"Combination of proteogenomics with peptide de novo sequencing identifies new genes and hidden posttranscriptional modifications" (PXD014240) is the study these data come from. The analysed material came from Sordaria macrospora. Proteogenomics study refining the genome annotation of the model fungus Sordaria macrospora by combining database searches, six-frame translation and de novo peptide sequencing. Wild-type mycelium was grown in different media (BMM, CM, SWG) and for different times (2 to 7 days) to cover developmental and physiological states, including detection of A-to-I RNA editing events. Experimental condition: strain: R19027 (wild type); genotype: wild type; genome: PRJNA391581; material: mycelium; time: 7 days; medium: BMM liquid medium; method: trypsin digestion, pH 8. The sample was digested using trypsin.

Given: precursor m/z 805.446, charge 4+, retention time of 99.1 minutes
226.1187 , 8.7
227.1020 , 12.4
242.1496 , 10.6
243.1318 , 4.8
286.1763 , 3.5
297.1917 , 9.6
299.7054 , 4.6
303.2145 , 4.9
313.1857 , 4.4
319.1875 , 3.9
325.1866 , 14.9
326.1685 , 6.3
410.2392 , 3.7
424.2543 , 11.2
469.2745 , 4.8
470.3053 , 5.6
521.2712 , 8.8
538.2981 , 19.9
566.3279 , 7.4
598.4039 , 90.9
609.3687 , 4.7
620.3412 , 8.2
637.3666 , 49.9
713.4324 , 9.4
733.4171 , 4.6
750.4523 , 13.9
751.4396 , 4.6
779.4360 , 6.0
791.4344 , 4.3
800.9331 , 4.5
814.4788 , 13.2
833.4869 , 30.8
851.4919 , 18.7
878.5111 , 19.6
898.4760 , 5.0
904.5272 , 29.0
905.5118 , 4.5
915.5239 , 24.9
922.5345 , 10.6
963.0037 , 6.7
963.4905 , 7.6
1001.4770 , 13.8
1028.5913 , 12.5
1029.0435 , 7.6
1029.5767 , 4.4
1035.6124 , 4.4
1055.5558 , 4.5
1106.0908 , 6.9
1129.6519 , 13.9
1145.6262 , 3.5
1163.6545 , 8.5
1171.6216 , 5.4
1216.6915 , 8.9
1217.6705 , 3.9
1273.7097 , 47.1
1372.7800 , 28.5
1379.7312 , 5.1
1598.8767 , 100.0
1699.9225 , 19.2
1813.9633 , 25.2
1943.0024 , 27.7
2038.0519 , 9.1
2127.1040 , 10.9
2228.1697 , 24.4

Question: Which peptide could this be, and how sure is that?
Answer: AGIPAGVVNVITALENTPEVGSTLTTDPVVRK
ID confidence: firm
Alternative assignments: none

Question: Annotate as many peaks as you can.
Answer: 303.21: y2 | 598.40: y5 | 299.71: y5++ | 713.43: y6 | 814.48: y7 | 915.52: y8 | 1129.65: y10 | 1216.69: y11 | 1273.71: y12 | 637.37: y12++ | 1372.78: y13 | 1598.88: y15 | 1699.92: y16 | 1813.96: y17 | 1943.00: y18 | 2127.10: y20 | 2228.17: y21 | 242.15: b3 | 410.24: b5 | 566.33: b7 | 779.44: b9 | 878.51: b10 | 791.43: y15-NH3++ | 898.48: y17-H2O++ | 963.00: y18-H2O++ | 963.49: y18-NH3++ | 1055.56: y20-NH3++ | 1106.09: y21-NH3++ | 800.93: p-H2O++++ | 226.12: int PAG | 227.10: int PE | 243.13: int LE | 286.18: int ITA | 313.19: int VVN | 325.19: int PAGV | 326.17: int PEV | 424.25: int PAGVV | 538.30: int PAGVVN

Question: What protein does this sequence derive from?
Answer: Succinate-semialdehyde dehydrogenase (SMACR_00212, A0A8S9A7Z7), residues 243 to 274.

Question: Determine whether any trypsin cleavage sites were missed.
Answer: 1 (after R31).

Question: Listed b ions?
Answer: b3, b5, b7, b9 and b10.

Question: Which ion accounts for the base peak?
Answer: The signal at m/z 1598.8767 is annotated y15: the last 15 residues (PEVGSTLTTDPVVRK), charge 1+.